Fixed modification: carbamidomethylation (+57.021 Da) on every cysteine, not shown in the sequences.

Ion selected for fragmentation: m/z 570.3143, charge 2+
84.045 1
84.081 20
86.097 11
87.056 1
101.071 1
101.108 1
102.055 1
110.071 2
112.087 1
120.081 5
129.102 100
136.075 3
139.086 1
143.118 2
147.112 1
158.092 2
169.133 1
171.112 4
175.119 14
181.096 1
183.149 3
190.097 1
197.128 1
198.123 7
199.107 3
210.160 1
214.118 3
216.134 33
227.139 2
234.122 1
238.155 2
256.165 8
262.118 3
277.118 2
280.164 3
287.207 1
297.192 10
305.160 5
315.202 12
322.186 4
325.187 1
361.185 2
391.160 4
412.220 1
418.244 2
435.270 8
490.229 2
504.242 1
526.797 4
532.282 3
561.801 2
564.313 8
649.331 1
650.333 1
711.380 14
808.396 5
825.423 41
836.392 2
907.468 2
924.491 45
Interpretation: SKVNFEIFR, 0.99
PTMs: none
Molecular formula: C53H82N14O14
Theoretical neutral mass: 1138.6135 Da
Mass error: +0.5 ppm
Bond coverage: 8 of 8
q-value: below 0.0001
From protein: Iron starvation induced protein (ISIP2A, B7FYL2)
Residues: 344-352
Taxon: Phaeodactylum tricornutum
Precursor neutral mass: 1138.614 Da
Residues the ladder does not order: none
Peak assignments: 84.045 -> imm(E-H2O), 84.081 -> imm(K-NH3), 86.097 -> imm(L/I), 87.056 -> imm(N), 101.108 -> imm(K), 102.055 -> imm(E), 112.087 -> imm(R-NH3), 120.081 -> imm(F), 158.092 -> y1-NH3, 175.119 -> y1, 198.123 -> b2-H2O, 199.107 -> b2-NH3, 214.118 -> VN internal, 216.134 -> b2, 234.122 -> NF-CO internal, 262.118 -> NF internal, 277.118 -> FE internal, 287.207 -> a3, 297.192 -> b3-H2O, 305.160 -> y2-NH3, 315.202 -> b3, 322.186 -> y2, 361.185 -> VNF internal, 391.160 -> NFE internal, 412.220 -> b4-NH3, 418.244 -> y3-NH3, 435.270 -> y3, 490.229 -> VNFE internal, 504.242 -> NFEI internal, 526.797 -> y8++, 561.801 -> p-NH3++, 564.313 -> y4, 711.380 -> y5, 808.396 -> y6-NH3, 825.423 -> y6, 907.468 -> y7-NH3, 924.491 -> y7

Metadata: In terms of species, the sample is from Phaeodactylum tricornutum. Experimental condition: material: cells. Proteins were subjected to digestion with trypsin. The instrument in this experiment was Q Exactive Plus.